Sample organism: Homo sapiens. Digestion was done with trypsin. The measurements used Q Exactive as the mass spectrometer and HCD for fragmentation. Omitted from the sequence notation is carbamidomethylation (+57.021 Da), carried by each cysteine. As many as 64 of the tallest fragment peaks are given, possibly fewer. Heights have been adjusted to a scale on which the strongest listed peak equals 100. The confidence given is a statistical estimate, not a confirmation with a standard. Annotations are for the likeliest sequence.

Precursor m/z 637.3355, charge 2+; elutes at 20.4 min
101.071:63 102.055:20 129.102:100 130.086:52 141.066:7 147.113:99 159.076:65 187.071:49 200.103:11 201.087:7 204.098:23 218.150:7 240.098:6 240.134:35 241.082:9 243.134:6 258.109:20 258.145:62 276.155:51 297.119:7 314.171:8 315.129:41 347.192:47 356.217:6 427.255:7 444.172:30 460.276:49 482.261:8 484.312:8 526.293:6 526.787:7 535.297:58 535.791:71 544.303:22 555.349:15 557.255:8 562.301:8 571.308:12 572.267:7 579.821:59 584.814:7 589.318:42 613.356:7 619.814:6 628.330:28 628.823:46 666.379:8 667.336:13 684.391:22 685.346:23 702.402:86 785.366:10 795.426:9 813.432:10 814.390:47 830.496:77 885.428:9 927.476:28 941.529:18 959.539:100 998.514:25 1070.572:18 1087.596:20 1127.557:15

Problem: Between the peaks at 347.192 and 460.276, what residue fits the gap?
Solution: A residue mass of 113.084, that of leucine or isoleucine (L/I), matches the observed gap of 113.084.

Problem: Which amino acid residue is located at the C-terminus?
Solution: Residue: lysine (K).

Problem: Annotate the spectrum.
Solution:
- 147.113: y1
- 276.155: y2
- 347.192: y3
- 460.276: y4
- 589.318: y5
- 702.402: y6
- 830.496: y7
- 959.539: y8
- 1087.596: y9
- 544.303: y9++
- 579.821: y10++
- 187.071: b2
- 315.129: b3
- 444.172: b4
- 572.267: b5
- 685.346: b6
- 814.390: b7
- 927.476: b8
- 998.514: b9
- 1127.557: b10
- 129.102: y1-H2O
- 130.086: y1-NH3
- 258.145: y2-H2O
- 571.308: y5-H2O
- 684.391: y6-H2O
- 941.529: y8-H2O
- 1070.572: y9-NH3
- 535.297: y9-H2O++
- 535.791: y9-NH3++
- 297.119: b3-H2O
- 667.336: b6-H2O
- 159.076: a2
- 628.330: p-H2O++
- 628.823: p-NH3++
- 200.103: int AQ
- 201.087: int AE
- 240.098: int QE-H2O
- 243.134: int LE
- 258.109: int QE
- 314.171: int ELA
- 356.217: int LEL
- 427.255: int LELA
- 484.312: int KLEL
- 101.071: Q immonium
- 102.055: E immonium

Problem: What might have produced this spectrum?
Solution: DAQEKLELAEK, near certain

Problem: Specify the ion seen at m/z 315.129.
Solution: m/z 315.129, ion b3, the first 3 residues (DAQ), charge 1+.